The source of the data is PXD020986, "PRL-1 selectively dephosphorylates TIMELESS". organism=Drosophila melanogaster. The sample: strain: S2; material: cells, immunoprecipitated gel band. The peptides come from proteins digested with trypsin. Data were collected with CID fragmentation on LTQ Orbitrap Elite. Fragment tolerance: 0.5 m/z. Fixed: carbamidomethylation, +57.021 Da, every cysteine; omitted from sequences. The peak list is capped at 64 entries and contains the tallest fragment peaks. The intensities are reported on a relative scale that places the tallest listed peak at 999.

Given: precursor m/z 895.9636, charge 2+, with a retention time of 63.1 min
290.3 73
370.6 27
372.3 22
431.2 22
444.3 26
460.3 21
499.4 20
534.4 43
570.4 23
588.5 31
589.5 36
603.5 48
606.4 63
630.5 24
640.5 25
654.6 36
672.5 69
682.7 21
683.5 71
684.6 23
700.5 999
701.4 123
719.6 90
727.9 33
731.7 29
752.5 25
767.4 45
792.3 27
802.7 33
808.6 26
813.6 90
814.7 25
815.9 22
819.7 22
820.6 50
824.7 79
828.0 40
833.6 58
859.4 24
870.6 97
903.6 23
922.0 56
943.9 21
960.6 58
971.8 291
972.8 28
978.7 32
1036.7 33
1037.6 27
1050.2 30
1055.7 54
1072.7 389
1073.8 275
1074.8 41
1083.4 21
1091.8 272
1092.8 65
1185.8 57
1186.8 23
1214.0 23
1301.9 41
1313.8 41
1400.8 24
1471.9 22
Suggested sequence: ATFASQITTGIPIAES(fo)R
Conf.: 0.85
Mods: formylation on S16
Chemical formula: C78H127N21O27
Error: -4.7 ppm
Matched intensity: 74%
Bond coverage: 12 of 16
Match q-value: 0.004
Protein: Period circadian protein (per, P07663)
Species: Drosophila melanogaster
Measured neutral mass: 1789.913 Da
Order not fixed by the main ion series: A1-F3, A14-E15, S16-R17
Matched peaks:
700.5	y6
1072.7	y10
971.8	y9
1073.8	y10 isotope
1091.8	b11
870.6	y8
813.6	y7
719.6	b7
290.3	y2
683.5	y6-17
1092.8	b11 isotope
606.4	b6
960.6	b10-18
1185.8	y11
1055.7	y10-17
820.6	b8
603.5	y5
1313.8	y12
1301.9	b13
589.5	b6-17
978.7	b10
588.5	b6-18
972.8	y9 isotope
814.7	y7 isotope
1400.8	y13
684.6	y6-17 isotope
1186.8	y11 isotope
903.6	b9-18
1471.9	y14
460.3	b5-18